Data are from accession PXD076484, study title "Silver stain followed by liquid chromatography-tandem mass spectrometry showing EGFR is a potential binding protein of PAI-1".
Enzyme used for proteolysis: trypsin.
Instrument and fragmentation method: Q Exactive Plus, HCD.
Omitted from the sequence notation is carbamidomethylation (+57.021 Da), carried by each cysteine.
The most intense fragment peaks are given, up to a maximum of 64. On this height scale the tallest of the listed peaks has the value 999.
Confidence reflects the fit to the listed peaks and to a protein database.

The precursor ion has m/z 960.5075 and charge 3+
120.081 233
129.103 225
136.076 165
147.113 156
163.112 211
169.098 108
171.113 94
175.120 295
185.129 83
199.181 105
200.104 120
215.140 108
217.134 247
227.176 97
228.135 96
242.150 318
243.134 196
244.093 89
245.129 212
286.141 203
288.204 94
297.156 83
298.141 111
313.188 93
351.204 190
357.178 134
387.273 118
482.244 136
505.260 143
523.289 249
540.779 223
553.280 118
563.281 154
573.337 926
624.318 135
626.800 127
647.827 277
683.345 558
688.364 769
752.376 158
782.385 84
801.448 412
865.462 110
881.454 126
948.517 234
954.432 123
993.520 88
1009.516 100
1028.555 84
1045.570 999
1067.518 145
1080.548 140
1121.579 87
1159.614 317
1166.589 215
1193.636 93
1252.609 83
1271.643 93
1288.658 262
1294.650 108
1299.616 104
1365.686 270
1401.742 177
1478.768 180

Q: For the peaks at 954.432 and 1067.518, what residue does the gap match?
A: Here the gap is 113.086, a match for leucine or isoleucine (L/I) with its residue mass of 113.084.

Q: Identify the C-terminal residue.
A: Residue: arginine (R).

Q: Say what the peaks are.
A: 120.081 -> imm. F, 136.076 -> imm. Y, 169.098 -> int(PA), 171.113 -> b2, 175.120 -> y1, 185.129 -> int(AI), 199.181 -> int(II-28), 200.104 -> int(QA), 215.140 -> int(IE-28), 217.134 -> int(PF-28), 227.176 -> int(II), 228.135 -> int(VQ), 243.134 -> int(IE), 244.093 -> int(EN), 245.129 -> int(PF), 286.141 -> b3, 288.204 -> y2, 298.141 -> int(PAE), 313.188 -> int(QAI), 357.178 -> int(IEN), 387.273 -> y3, 523.289 -> y9^2, 573.337 -> y5, 647.827 -> b12^2, 683.345 -> b13^2, 688.364 -> y6, 801.448 -> y7, 865.462 -> y23^3, 948.517 -> y8, 954.432 -> b9, 1045.570 -> y9, 1067.518 -> b10, 1159.614 -> y10, 1166.589 -> b11, 1288.658 -> y11, 1294.650 -> b12, 1365.686 -> b13, 1401.742 -> y12, 1478.768 -> b14

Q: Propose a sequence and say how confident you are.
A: LGDPAEYAHLVQAIIENPFLN(+0.98)GEVIR [0.98]